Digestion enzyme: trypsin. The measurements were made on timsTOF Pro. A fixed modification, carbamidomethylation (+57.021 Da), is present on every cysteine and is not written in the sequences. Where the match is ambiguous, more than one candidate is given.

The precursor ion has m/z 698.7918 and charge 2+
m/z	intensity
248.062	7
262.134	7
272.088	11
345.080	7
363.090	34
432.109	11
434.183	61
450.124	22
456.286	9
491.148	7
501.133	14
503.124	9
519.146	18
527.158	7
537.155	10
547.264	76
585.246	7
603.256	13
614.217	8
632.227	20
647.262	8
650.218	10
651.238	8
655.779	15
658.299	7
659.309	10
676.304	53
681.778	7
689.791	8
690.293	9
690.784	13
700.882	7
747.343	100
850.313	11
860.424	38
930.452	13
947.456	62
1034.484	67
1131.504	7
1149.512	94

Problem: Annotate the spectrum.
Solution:
| m/z | ion |
|---|---|
| 262.134 | y2 +DK |
| 434.183 | y4 +GD |
| 547.264 | y5 +L |
| 676.304 | y6 +E |
| 747.343 | y7 +A |
| 860.424 | y8 +L |
| 947.456 | y9 +S |
| 1034.484 | y10 +S |
| 1149.512 | y11 +D |
| 363.090 | b3 +SCD |
| 450.124 | b4 +S |
| 537.155 | b5 +S |
| 850.313 | b8 +LAE |
| 658.299 | y6-18 |
| 1131.504 | y11-18 |
| 345.080 | b3-18 |
| 432.109 | b4-18 |
| 519.146 | b5-18 |
| 632.227 | b6-18 |

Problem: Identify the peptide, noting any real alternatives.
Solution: SCDSSLAELGDDK
Reliability: 99%

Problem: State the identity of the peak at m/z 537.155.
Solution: For m/z 537.155, the assignment is b5: the first 5 residues (SCDSS), charge 1+.

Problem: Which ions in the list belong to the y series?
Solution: y2, y4, y5, y6, y7, y8, y9, y10 and y11.

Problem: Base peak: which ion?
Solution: m/z 747.343 is assigned as y7, that is, the last 7 residues (AELGDDK), charge 1+.